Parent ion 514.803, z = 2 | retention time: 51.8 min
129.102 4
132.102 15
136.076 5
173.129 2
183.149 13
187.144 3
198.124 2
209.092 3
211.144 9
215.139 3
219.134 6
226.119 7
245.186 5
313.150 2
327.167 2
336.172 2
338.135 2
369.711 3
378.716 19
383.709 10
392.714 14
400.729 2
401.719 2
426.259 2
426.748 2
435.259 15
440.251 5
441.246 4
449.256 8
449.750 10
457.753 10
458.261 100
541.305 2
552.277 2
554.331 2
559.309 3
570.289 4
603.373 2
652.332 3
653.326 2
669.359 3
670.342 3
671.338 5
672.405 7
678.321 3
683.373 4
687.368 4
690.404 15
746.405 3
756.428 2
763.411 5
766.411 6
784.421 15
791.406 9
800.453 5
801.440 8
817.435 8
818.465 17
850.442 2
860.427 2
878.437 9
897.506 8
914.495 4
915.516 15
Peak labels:
y1 132.102
y2 245.186
y5 603.373
y6 690.404
y7 818.465
y8 915.516
y8++ 458.261
b2 211.144
b5 554.331
b6 683.373
b7 784.421
b7++ 392.714
b8 897.506
b8++ 449.256
y7-H2O 800.453
y7-NH3 801.440
y7-H2O++ 400.729
y8-NH3++ 449.750
b7-H2O 766.411
b7-H2O++ 383.709
b8-H2O++ 440.251
a2 183.149
a7 756.428
int(TL-CO) 187.144
int(PQ-CO) 198.124
int(TL) 215.139
int(PQ) 226.119
int(PQS) 313.150
int(PQSK) 441.246
int(PQSKE) 570.289
int(PQSKET) 671.338
What it could be:
- LPQSKETLL: confident
Elemental formula: C46H81N11O15 | Calculated mass: 1027.5914 Da | Share of listed intensity explained: 68% | Backbone bonds with an ion: 8 of 8 | Source protein: Mediator of RNA polymerase II transcription subunit 22 (MED22, Q15528) | Location: 7-15 | Species: Homo sapiens | Measured neutral mass: 1027.591 Da

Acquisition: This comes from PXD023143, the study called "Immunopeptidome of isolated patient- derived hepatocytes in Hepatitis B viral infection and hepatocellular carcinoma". The sample was obtained from Homo sapiens. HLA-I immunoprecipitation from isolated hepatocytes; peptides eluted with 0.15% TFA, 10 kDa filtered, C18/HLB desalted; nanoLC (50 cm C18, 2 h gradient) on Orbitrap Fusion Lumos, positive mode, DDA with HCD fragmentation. Recorded for this sample: extract: HLA-I bound peptides (immunoprecipitation). No enzymatic digestion preceded the measurement of these peptides. These are HCD spectra acquired on Orbitrap Fusion Lumos.